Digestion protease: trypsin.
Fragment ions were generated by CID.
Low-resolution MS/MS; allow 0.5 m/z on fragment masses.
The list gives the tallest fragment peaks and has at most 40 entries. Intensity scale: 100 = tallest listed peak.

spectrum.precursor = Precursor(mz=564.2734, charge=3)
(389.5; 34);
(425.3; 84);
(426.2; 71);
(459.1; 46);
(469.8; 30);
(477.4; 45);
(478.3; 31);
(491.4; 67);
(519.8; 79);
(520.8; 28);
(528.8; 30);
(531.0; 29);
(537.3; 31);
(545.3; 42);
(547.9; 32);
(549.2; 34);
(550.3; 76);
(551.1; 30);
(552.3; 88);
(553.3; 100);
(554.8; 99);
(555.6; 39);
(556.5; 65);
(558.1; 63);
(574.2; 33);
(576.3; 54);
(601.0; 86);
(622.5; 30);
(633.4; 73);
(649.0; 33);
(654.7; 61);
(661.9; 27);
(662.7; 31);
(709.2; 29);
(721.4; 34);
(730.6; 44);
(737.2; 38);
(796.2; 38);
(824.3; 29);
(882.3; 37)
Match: PSLQPWSASYDPGSAK
Probability: 0.90
Mods: none | Elemental formula: C76H111N19O25 | Theoretical neutral mass: 1689.7999 Da | Matched intensity: 15% | Bond coverage: 6 of 15 | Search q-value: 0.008 | Termini: one end was not made by the enzyme | Stretches of unproven order: P1-Q4, P5-W6, S9-Y10, P12-K16
Peak annotations: y5 at 459.1; y6 at 574.2; y8 at 824.3; y12++ at 633.4; b6 at 709.2; b7 at 796.2; y7 or b14++ at 737.2